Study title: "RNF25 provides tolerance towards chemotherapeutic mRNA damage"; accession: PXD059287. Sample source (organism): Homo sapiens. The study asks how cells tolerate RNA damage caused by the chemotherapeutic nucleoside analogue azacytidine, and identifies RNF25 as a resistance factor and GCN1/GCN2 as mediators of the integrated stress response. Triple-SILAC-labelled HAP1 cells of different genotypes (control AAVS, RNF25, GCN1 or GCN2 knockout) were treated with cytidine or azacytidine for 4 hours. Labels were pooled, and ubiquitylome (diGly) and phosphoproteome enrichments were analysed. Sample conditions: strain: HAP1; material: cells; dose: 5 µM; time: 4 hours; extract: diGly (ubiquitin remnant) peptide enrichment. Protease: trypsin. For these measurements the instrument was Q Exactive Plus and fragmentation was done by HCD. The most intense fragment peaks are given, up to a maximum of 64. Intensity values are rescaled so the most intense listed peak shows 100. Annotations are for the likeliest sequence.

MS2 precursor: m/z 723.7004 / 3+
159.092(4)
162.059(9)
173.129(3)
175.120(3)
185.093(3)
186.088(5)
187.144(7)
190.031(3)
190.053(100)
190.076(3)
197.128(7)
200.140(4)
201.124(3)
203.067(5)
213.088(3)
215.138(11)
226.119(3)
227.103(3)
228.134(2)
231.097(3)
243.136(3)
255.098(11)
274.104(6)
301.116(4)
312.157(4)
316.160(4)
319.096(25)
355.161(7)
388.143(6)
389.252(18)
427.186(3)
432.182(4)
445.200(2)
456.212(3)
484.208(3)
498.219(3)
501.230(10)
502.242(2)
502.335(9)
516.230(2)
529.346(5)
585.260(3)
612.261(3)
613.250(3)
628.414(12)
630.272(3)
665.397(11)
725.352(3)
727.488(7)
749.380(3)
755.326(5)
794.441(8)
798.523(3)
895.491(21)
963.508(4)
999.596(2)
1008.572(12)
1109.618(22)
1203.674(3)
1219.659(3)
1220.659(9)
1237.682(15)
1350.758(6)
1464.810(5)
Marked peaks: {"y2+ +K[+114.0429]K": 389.252, "y3+ +L": 502.335, "y4+ +Y": 665.397, "y5+ +E": 794.441, "y6+ +T": 895.491, "y7+ +L": 1008.572, "y8+ +T": 1109.618, "y9+ +Q": 1237.682, "y10+ +L": 1350.758, "y11+ +N": 1464.810, "b1+ +[+42.0106]-M[+15.9949]": 190.053, "b2+ +E": 319.096, "b3+ +L": 432.182, "y9-H2O+": 1219.659, "y9-NH3+": 1220.659, "b2-CH4SO+": 255.098, "b7-CH4SO+": 755.326, "a1+": 162.059, "int. LS-CO": 173.129, "int. AN": 186.088, "int. TL-CO": 187.144, "int. TL-H2O": 197.128, "int. NL-CO": 200.140, "int. LS": 201.124, "int. SD": 203.067, "int. TE-H2O": 213.088, "int. TL": 215.138, "int. NL": 228.134, "int. TE": 231.097, "int. EL": 243.136, "int. SDA": 274.104, "int. DAN": 301.116}
Top hit: [+42.0106]-M[+15.9949]ELSDANLQTLTEYLK[+114.0429]K (prob. 0.98)
Formula: C93H153N23O34S | Precursor error: +5.7 ppm | Matched intensity: 74% | Backbone bonds with an ion: 13 of 16 | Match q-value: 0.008 | From protein: Exportin-2 (CSE1L, P55060) | Neutral mass: 2168.079 Da